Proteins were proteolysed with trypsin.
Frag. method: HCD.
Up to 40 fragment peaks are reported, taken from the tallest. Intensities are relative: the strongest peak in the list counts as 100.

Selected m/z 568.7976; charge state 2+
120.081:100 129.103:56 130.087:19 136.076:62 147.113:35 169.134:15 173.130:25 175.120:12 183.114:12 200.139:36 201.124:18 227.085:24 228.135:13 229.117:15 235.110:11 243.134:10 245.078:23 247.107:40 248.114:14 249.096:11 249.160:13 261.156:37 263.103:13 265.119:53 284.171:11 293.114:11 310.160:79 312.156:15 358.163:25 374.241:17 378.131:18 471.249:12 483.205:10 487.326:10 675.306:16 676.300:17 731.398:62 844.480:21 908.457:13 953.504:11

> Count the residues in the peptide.
9 amino acid residues.

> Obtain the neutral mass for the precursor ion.
1135.581 Da, which is the difference m/z − 1.00728 multiplied by 2.

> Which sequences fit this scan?
EYIDEILNK, 99%

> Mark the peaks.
[(147.11, "y1"), (261.16, "y2"), (374.24, "y3"), (487.33, "y4"), (731.40, "y6"), (844.48, "y7"), (293.11, "b2"), (129.10, "y1-H2O"), (130.09, "y1-NH3"), (265.12, "a2"), (358.16, "int IDE"), (471.25, "int IDEI"), (136.08, "immonium Y")]

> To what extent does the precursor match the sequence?
The expected m/z is 568.7953, making the error +4.0 ppm.

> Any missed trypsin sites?
The peptide contains none.

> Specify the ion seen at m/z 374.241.
m/z 374.241 is identified as y3, representing the last 3 residues (LNK), charge 1+.

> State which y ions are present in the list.
y1, y2, y3, y4, y6 and y7.